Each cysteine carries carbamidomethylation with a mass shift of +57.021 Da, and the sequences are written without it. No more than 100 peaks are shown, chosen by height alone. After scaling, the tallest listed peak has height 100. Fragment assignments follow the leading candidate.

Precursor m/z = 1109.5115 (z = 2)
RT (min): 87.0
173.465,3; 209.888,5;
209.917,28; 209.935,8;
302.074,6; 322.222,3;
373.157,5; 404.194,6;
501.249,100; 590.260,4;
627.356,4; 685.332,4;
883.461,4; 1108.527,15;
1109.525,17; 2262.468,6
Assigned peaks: 404.194 y3 +PCK; 501.249 y4 +P; 590.260 b5; 685.332 b6-H2O
Match: TTNCLLLEGDGEEWVPPCK
Conf.: 0.60
Observed mass: 2217.008 Da

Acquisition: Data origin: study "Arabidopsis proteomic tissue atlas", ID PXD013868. Organism(s): Arabidopsis thaliana. The sample: strain: Columbia-0; genotype: wild type. Protein digestion was performed with trypsin. Measured on Q Exactive HF (HCD).